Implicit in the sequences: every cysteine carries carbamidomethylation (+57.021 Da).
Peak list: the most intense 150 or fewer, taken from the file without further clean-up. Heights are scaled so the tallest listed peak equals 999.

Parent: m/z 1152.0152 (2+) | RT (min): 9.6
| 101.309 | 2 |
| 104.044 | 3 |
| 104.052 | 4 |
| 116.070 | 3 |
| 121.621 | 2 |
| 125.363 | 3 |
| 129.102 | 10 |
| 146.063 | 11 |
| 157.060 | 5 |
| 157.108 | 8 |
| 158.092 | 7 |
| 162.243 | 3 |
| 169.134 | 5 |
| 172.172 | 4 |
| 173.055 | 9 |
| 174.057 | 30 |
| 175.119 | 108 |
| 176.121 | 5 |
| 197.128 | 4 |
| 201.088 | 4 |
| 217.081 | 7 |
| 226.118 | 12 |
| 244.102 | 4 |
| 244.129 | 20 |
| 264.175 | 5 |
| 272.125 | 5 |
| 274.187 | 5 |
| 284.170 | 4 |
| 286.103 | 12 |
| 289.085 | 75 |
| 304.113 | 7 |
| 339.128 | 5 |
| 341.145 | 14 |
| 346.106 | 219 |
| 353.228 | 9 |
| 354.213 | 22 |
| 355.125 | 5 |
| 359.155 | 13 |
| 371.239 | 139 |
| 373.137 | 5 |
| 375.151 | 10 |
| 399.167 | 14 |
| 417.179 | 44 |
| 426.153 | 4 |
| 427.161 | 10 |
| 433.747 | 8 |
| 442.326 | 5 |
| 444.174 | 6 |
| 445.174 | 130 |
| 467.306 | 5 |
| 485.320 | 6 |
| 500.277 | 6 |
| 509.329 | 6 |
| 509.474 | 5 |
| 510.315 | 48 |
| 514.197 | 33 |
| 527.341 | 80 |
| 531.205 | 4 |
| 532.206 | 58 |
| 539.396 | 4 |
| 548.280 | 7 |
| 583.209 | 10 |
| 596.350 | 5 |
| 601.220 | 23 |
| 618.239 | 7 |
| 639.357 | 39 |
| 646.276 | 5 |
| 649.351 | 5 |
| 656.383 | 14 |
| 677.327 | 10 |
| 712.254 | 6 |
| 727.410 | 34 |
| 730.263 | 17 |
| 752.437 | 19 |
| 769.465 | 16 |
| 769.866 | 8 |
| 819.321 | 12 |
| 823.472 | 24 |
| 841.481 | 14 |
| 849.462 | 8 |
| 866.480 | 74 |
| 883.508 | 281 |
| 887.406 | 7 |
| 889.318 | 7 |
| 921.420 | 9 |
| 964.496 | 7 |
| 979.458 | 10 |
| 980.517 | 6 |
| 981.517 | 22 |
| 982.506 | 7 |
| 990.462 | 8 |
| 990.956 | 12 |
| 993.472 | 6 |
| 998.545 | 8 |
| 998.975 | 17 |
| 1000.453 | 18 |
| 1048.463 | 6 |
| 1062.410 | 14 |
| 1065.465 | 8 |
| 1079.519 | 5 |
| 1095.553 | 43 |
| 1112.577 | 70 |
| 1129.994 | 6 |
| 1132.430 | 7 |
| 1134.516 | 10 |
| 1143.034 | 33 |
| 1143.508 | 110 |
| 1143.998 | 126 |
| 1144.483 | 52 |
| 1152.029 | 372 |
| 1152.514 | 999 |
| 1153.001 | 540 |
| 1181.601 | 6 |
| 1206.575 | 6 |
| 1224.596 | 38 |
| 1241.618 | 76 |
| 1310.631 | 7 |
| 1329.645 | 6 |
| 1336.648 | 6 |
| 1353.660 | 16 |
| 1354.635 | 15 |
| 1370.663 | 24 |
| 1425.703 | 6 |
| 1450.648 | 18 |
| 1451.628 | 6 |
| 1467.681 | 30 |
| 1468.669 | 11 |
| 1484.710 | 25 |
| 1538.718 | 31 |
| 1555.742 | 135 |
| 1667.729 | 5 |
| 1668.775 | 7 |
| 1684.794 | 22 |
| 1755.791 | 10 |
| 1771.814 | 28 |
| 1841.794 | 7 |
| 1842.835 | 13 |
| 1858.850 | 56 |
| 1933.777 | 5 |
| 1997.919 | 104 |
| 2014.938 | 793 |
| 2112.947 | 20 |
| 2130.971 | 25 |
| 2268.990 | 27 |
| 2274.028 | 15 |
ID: (+42.01)-MDGVSSEANEENDNIERPVR (secure, 99%)
PTMs: acetylation on the N-terminus; Formula: C91H147N29O39S; Precursor mass error: +1.2 ppm; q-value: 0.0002
Fragment assignments: 2014.938 y18, 883.508 y7, 346.106 b3, 371.239 y3, 1555.742 y13, 445.174 b4, 1143.508 prec-NH3^2, 175.119 y1, 1997.919 y18-NH3, 527.341 y4, 1241.618 y10, 289.085 b2, 866.480 y7-NH3, 1112.577 y9, 532.206 b5, 1858.850 y16, 510.315 y4-NH3, 417.179 a4, 1095.553 y9-NH3, 639.357 y5-NH3, 1224.596 y10-NH3, 514.197 b5-H2O, 1538.718 y13-NH3, 1467.681 y12-NH3, 174.057 b1, 1771.814 y15, 1484.710 y12, 1370.663 y11, 354.213 y3-NH3, 1684.794 y14, 981.517 y8-NH3, 2112.947 y19-NH3, 244.129 int GVS, 752.437 y6-NH3, 998.975 y18-H2O^2, 730.263 b7-H2O, 769.465 y6, 656.383 y5, 1062.410 b10, 359.155 int DGVS, 286.103 int SSE-H2O, 226.118 int GVS-H2O, 819.321 b8, 146.063 a1, 677.327 y11-NH3^2, 427.161 b4-H2O, 375.151 int SSEA, 979.458 y17^2, 353.228 y3-H2O, 921.420 y16-NH3^2, 173.055 int DG, 769.866 y13-NH3^2, 998.545 y8, 157.108 y1-H2O, 158.092 y1-NH3, 217.081 int SE, 304.113 int SSE, 444.174 int EANE, 980.517 y8-H2O, 509.329 y4-H2O, 176.121 y1 M+1, 373.137 int NEE, 169.134 int PV-CO, 355.125 int NEE-H2O, 274.187 y2, 272.125 int DGV, 201.088 int EA, 104.052 immonium M, 197.128 int PV

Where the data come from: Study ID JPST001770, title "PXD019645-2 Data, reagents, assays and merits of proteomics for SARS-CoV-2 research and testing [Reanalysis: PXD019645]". The digesting enzyme was trypsin. The data come from Orbitrap Fusion Lumos.